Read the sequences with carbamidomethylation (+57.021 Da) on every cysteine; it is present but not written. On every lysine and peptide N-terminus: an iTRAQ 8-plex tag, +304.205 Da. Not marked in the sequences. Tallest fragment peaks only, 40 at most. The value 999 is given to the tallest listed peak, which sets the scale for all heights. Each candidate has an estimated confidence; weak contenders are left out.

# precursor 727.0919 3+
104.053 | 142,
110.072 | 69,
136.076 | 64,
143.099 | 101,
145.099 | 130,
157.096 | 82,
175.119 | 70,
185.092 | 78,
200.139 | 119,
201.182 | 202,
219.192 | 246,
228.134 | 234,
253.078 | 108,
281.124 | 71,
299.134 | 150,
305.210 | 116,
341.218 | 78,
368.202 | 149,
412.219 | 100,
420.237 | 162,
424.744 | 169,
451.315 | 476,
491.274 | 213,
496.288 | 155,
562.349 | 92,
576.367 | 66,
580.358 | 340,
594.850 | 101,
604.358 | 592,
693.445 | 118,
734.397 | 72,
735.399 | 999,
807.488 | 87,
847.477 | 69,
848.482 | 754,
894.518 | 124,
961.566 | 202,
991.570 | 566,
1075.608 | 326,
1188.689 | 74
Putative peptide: DAIMIINLPSNLEK
ID confidence: 99%
PTMs: only the fixed ones | Chemical formula: C83[13C]14H167N23[15N]2O28S | Intensity explained: 81% | Backbone bonds with an ion: 13 of 13 | From protein: Putative ATP-binding cassette sub-family E member 1 (C7M84_002340, A0A423TR64) | Species: Penaeus vannamei | Order taken from the database: none
What each peak is: M immonium at 104.053, internal PS-CO at 157.096, internal PS at 185.092, internal IN-CO at 200.139, internal IN at 228.134, internal PSN-H2O at 281.124, internal PSN at 299.134, cleaved tag at 305.210, internal IIN at 341.218, internal NLPS at 412.219, b1 at 420.237, y1 at 451.315, b2 at 491.274, y6(2+) at 496.288, y2-H2O at 562.349, a3 at 576.367, y2 at 580.358, b3 at 604.358, y3 at 693.445, b4 at 735.399, y4 at 807.488, b5 at 848.482, y5 at 894.518, b6 at 961.566, y6 at 991.570, b7 at 1075.608, b8 at 1188.689

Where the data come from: Species of origin: Penaeus vannamei. Protease for the digest: trypsin. MS used: Q Exactive HF.